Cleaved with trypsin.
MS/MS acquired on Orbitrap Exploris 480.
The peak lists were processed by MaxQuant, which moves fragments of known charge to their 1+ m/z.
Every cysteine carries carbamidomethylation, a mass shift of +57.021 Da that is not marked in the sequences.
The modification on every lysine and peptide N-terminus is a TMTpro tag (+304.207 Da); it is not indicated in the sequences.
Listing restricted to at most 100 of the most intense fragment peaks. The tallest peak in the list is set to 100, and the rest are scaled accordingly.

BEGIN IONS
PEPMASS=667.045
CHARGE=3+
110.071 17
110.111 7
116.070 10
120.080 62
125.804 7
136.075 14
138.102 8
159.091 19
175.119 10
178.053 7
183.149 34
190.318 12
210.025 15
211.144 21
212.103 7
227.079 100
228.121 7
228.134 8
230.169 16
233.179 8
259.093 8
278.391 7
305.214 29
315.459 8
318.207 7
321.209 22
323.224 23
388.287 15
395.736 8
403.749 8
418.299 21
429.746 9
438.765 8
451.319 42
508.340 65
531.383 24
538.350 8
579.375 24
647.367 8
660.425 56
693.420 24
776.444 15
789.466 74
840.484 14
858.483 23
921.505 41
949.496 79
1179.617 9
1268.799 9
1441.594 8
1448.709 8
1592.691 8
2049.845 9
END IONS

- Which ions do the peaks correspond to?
  451.319 is y1 +K, 508.340 is y2 +G, 579.375 is y3 +A, 693.420 is y4 +N, 840.484 is y5 +F, 418.299 is b1 +L, 531.383 is b2 +L, 660.425 is b3 +E, 789.466 is b4 +E, 949.496 is b5 +C, 921.505 is a5, 183.149 is int PL-CO, 211.144 is int PL, 259.093 is int EE, 120.080 is Imm-F, 305.214 is intact tag

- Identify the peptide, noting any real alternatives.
  LLEECPLFNAGK
ID confidence: 99%

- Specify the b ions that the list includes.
  b1, b2, b3, b4 and b5.

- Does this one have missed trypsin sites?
  None were missed.

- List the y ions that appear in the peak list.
  y1, y2, y3, y4 and y5.